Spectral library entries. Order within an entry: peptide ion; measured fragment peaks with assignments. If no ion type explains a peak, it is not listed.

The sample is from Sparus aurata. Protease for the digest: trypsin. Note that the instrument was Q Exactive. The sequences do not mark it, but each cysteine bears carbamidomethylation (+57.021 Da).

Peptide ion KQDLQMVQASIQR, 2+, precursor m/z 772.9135
m/z 159.08 height 162 label int(AS)
m/z 173.13 height 324 label int(SI-CO)
m/z 175.12 height 590 label y1+
m/z 201.12 height 187 label int(SI)
m/z 239.15 height 288 label b2-H2O+
m/z 240.13 height 304 label b2-NH3+
m/z 244.09 height 154 label int(QD)
m/z 257.16 height 167 label b2+
m/z 357.18 height 221 label int(QDL)
m/z 372.19 height 316 label b3+
m/z 485.27 height 163 label b4+
m/z 503.29 height 242 label y4+
m/z 574.33 height 401 label y5+
m/z 702.39 height 656 label y6+
m/z 764.40 height 311 label prec-NH3++
m/z 801.45 height 663 label y7+
m/z 932.49 height 770 label y8+
m/z 1043.53 height 167 label y9-NH3+
m/z 1060.55 height 673 label y9+
m/z 1173.64 height 454 label y10+
m/z 1288.66 height 999 label y11+
m/z 1416.72 height 354 label y12+
Conf.: 99%